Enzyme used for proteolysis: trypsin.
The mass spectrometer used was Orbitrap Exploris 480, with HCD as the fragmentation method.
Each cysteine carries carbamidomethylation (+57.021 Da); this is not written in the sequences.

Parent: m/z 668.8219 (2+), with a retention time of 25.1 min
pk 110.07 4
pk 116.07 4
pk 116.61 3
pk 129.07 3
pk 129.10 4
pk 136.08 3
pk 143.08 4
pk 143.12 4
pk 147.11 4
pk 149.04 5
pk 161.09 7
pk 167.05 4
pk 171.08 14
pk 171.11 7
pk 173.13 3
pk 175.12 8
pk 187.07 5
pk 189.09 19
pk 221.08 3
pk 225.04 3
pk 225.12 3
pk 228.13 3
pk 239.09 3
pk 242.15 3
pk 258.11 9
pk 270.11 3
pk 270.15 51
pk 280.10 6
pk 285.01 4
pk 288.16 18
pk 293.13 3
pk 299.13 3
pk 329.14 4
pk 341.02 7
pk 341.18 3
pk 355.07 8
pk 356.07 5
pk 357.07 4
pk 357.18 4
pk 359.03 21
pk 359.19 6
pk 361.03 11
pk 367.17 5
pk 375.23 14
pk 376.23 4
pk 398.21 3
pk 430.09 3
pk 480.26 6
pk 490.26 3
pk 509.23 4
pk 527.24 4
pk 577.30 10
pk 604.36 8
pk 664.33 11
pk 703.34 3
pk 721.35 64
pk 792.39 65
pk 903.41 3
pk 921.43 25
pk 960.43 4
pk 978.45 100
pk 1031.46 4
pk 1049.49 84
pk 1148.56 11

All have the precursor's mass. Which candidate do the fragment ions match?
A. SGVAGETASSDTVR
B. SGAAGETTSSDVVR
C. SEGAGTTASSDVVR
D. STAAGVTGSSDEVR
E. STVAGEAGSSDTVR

Choice E (STVAGEAGSSDTVR). Match counts for b and y ions: 5 for A, 1 for B, 1 for C, 3 for D and 14 for E.

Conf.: 99%
Fragment assignments:
y1+ 175.12
y3+ 375.23
y4+ 490.26
y5+ 577.30
y6+ 664.33
y7+ 721.35
y8+ 792.39
y9+ 921.43
y10+ 978.45
y11+ 1049.49
y12+ 1148.56
b2+ 189.09
b3+ 288.16
b4+ 359.19
y7-H2O+ 703.34
y9-H2O+ 903.41
b2-H2O+ 171.08
b3-H2O+ 270.15
b4-H2O+ 341.18
b5-H2O+ 398.21
b6-H2O+ 527.24
a2+ 161.09
int AG 129.07
int VA-CO 143.12
int VA 171.11
int GE 187.07
int VAG 228.13
int AGE 258.11
int AGEA 329.14
int VAGE 357.18